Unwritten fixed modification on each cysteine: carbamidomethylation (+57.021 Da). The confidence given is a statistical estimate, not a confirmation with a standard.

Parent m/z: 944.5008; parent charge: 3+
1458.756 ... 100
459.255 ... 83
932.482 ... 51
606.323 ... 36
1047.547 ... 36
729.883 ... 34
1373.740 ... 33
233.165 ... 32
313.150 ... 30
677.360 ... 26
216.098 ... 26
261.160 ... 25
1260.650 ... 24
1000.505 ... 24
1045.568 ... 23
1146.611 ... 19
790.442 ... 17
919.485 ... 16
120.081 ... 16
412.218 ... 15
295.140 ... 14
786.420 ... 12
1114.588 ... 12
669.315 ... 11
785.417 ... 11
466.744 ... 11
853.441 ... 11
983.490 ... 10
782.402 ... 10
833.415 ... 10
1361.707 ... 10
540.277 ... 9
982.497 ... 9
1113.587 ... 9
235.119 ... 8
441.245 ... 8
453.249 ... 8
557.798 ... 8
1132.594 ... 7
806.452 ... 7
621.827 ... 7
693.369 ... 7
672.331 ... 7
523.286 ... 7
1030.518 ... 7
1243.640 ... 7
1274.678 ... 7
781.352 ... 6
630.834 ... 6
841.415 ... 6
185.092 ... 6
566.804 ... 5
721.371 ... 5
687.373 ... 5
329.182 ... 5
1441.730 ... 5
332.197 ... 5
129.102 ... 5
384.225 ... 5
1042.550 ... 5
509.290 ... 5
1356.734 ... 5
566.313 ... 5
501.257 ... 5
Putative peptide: FLAGSKDNVISQIPSQVQELAFPGSAK, 0.99
PTMs: none
Formula: C127H203N33O40
Monoisotopic mass: 2830.4865 Da
Share of listed intensity explained: 85%
Backbone bonds with an ion: 18 of 26
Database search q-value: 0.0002
Precursor neutral mass: 2830.481 Da
Ion assignments: immonium F = 120.08, y1-H2O = 129.10, int PS = 185.09, int SQ = 216.10, a2 = 233.17, b2 = 261.16, int PSQ-H2O = 295.14, int PSQ = 313.15, int ISQ = 329.18, b3 = 332.20, int PSQV = 412.22, y5-H2O = 441.25, y5 = 459.26, b9++ = 466.74, b10++ = 523.29, int PSQVQ = 540.28, b11-H2O++ = 557.80, b11++ = 566.80, y6 = 606.32, b12-H2O++ = 621.83, b12++ = 630.83, int PSQVQE = 669.32, y7 = 677.36, b13++ = 687.37, y14-NH3++ = 721.37, y14++ = 729.88, y15++ = 786.42, y8 = 790.44, b8 = 833.42, y9 = 919.49, b9 = 932.48, y10-NH3 = 1030.52, b10 = 1045.57, y10 = 1047.55, b21++ = 1113.59, y21++ = 1114.59, b11 = 1132.59, y11 = 1146.61, b12-NH3 = 1243.64, b12 = 1260.65, y12 = 1274.68, y13 = 1361.71, b13 = 1373.74, y14-NH3 = 1441.73, y14 = 1458.76

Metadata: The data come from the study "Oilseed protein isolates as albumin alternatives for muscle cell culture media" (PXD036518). Enzyme: trypsin. Mass spectrometer Orbitrap Exploris 480, fragmentation HCD.